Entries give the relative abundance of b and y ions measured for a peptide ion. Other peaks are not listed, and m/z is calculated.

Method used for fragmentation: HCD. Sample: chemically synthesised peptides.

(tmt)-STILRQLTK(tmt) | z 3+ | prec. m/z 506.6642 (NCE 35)
800.519, 7.1 <b(5)>
718.466, 50.0 <y(4)>
644.418, 46.4 <b(4)>
601.395, 17.9 <y(8)++>
590.407, 50.0 <y(3)>
571.858, 7.1 <b(8)++>
550.871, 7.1 <y(7)++>
531.334, 89.3 <b(3)>
521.335, 7.1 <b(7)++>
494.329, 3.6 <y(6)++>
477.323, 100.0 <y(2)>
464.793, 10.7 <b(6)++>
437.787, 3.6 <y(5)++>
418.250, 32.2 <b(2)>
400.763, 57.1 <b(5)++>
376.276, 50.0 <y(1)>
317.202, 10.7 <b(1)>
239.165, 7.1 <y(2)++>

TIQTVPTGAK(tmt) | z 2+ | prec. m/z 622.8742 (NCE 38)
902.551, 3.0 <y(7)>
801.503, 4.0 <y(6)>
702.435, 100.0 <y(5)>
605.382, 7.0 <y(4)>
572.350, 1.0 <y(9)++>
504.334, 10.0 <y(3)>
447.313, 5.0 <y(2)>
444.245, 5.0 <b(4)>
401.255, 3.0 <y(6)++>
376.276, 13.0 <y(1)>
351.721, 5.0 <y(5)++>
343.198, 8.0 <b(3)>
215.139, 9.0 <b(2)>

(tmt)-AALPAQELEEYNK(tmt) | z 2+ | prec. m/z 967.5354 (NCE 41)
1449.742, 2.0 <y(10)>
1281.652, 1.0 <y(8)>
1153.594, 2.0 <y(7)>
1152.646, 1.0 <b(9)>
1024.551, 4.0 <y(6)>
1023.604, 1.0 <b(8)>
911.467, 5.0 <y(5)>
910.520, 5.0 <b(7)>
782.425, 7.0 <y(4)>
781.477, 3.0 <b(6)>
653.382, 13.0 <y(3)>
582.381, 2.0 <b(4)>
490.319, 12.0 <y(2)>
485.328, 41.0 <b(3)>
376.276, 14.0 <y(1)>
372.244, 100.0 <b(2)>
301.207, 57.0 <b(1)>

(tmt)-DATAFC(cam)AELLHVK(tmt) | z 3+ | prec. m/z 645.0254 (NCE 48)
1208.582, 2.0 <b(9)>
1095.498, 14.0 <b(8)>
966.455, 12.0 <b(7)>
895.418, 20.0 <b(6)>
838.571, 1.0 <y(5)>
735.387, 50.0 <b(5)>
725.487, 6.0 <y(4)>
612.403, 24.0 <y(3)>
588.319, 100.0 <b(4)>
517.282, 53.0 <b(3)>
475.344, 69.0 <y(2)>
416.234, 20.0 <b(2)>
376.276, 86.0 <y(1)>
345.197, 21.0 <b(1)>
306.705, 14.0 <y(3)++>